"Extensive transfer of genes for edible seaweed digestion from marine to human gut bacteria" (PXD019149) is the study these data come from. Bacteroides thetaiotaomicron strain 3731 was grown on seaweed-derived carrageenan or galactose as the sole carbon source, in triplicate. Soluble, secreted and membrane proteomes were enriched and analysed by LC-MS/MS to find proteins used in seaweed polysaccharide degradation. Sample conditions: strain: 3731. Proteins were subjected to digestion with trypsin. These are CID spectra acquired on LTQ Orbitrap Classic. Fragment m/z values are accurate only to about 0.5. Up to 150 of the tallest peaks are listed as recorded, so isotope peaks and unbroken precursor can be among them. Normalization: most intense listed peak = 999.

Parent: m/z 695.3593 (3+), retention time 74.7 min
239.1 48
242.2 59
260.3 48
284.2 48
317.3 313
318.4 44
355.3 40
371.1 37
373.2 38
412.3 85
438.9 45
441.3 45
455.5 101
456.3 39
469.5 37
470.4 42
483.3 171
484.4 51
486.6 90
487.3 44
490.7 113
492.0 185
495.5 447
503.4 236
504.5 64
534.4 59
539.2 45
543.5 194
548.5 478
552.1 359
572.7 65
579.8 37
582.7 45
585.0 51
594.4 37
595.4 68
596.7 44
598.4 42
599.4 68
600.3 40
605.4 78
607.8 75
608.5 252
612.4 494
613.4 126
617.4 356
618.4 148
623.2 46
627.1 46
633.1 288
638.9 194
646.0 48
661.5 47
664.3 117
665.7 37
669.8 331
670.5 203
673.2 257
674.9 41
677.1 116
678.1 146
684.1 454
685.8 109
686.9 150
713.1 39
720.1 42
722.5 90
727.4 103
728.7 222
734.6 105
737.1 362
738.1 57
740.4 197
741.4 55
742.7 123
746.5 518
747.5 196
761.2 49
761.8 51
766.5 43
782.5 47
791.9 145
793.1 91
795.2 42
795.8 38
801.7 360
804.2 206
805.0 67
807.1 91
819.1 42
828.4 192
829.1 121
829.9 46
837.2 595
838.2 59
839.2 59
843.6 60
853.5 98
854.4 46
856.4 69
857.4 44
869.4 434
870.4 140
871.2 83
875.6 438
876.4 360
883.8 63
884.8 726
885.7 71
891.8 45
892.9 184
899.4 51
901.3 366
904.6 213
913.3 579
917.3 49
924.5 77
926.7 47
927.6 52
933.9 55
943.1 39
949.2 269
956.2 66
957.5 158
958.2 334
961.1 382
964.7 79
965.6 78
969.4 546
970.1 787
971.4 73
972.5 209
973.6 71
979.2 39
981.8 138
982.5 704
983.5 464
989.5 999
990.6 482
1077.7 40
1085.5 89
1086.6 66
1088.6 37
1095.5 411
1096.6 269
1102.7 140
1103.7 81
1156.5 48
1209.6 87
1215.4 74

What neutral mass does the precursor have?
M = (m/z − 1.00728) × 3 = 2083.056 Da.

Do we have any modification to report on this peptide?
Modifications to report: none.

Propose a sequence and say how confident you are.
GILQAEGAEIINEENWGLK
Certainty: very high, 99%

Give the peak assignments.
y2 at 260.3, y3 at 317.3, y4 at 503.4, y5 at 617.4, y6 at 746.5, y8 at 989.5, y8(2+) at 495.5, y9 at 1102.7, y9(2+) at 552.1, y10(2+) at 608.5, y11(2+) at 673.2, y13(2+) at 737.1, y14(2+) at 801.7, y15(2+) at 837.2, y16(2+) at 901.3, y17(2+) at 957.5, b3 at 284.2, b4 at 412.3, b5 at 483.3, b6 at 612.4, b8 at 740.4, b9 at 869.4, b10 at 982.5, b10(2+) at 492.0, b11 at 1095.5, b11(2+) at 548.5, b12 at 1209.6, b13(2+) at 669.8, b14(2+) at 734.6, b16(2+) at 884.8, b17(2+) at 913.3, b18(2+) at 969.4, y9-NH3 at 1085.5, b6-H2O at 594.4, y7 or b16-H2O(2+) at 875.6, b5 isotope at 484.4, y4 isotope at 504.5, b6 isotope at 613.4, y5 isotope at 618.4, b8 isotope at 741.4, y6 isotope at 747.5, b9 isotope at 870.4, b10 isotope at 983.5, y8 isotope at 990.6, y9-NH3 isotope at 1086.6, b11 isotope at 1096.6, y9 isotope at 1103.7

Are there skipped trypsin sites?
No.

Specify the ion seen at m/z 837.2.
The ion y15(2+) accounts for m/z 837.2: the last 15 residues (AEGAEIINEENWGLK), charge 2+.